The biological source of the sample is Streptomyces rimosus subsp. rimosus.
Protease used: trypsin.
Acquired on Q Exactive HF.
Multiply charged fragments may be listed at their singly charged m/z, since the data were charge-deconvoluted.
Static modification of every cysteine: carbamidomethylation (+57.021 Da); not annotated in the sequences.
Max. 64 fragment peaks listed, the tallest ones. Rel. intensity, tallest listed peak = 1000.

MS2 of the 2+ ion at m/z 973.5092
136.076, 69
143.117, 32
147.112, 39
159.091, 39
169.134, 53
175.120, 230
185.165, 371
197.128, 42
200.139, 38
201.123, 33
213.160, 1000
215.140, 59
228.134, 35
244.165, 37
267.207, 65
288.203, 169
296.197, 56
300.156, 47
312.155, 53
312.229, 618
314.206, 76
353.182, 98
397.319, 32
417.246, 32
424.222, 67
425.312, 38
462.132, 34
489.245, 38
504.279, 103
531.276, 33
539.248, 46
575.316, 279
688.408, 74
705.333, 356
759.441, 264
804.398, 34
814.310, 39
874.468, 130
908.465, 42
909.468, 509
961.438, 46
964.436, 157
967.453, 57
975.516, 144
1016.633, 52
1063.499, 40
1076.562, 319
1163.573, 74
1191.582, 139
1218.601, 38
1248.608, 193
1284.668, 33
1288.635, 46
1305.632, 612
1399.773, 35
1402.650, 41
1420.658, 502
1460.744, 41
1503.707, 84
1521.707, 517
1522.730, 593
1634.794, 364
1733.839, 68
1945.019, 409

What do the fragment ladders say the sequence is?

For precursor m/z 973.5092 and charge 2+: neutral mass 1945.004 Da.

y ions in order from the C-terminus, measured from water plus a proton (19.018):
y1 175.120: +156.102 = R
y2 288.203: +113.083 = L/I
y3 417.246: +129.043 = E
y4 504.279: +87.033 = S
y5 575.316: +71.037 = A
y7 759.441: +184.125 = a gap that could be A + L/I
y8 874.468: +115.027 = D
y9 975.516: +101.048 = T
y10 1076.562: +101.046 = T
y11 1191.582: +115.020 = D
y12 1248.608: +57.026 = G
y13 1305.632: +57.024 = G
y14 1420.658: +115.026 = D
y15 1521.707: +101.049 = T
y16 1634.794: +113.087 = L/I
Step from the last y ion to MH+: 311.22 = residues not identified by this step

Reading the b ions from the N-terminus, with a proton (1.007) as the start:
b2 213.160: +212.153 = a gap that could be L/I + V
b3 312.229: +99.069 = V
b4 425.312: +113.083 = L/I

Together the steps give [212.153 Da]VLTDGGDTTD[184.125 Da]ASELR, with each open stretch written as its mass. Read L as L or I.

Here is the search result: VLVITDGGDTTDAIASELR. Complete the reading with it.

The gap of 212.153 is VL, calculated 212.152.
The gap of 184.125 is AI, calculated 184.121.
Total: 1945.000 Da calculated, 1945.004 Da from the precursor.

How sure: secure, 99%
Fragment assignments:
| m/z | ion |
|---|---|
| 175.120 | y1+ |
| 185.165 | a2+ |
| 197.128 | internal-IT-H2O |
| 213.160 | b2+ |
| 215.140 | internal-IT |
| 288.203 | y2+ |
| 296.197 | internal-VIT-H2O |
| 300.156 | internal-DAI |
| 312.229 | b3+ |
| 314.206 | internal-VIT |
| 397.319 | a4+ |
| 417.246 | y3+ |
| 425.312 | b4+ |
| 504.279 | y4+ |
| 575.316 | y5+ |
| 759.441 | y7+ |
| 874.468 | y8+ |
| 975.516 | y9+ |
| 1076.562 | y10+ |
| 1191.582 | y11+ |
| 1248.608 | y12+ |
| 1305.632 | y13+ |
| 1402.650 | y14-H2O+ |
| 1420.658 | y14+ |
| 1503.707 | y15-H2O+ |
| 1521.707 | y15+ |
| 1634.794 | y16+ |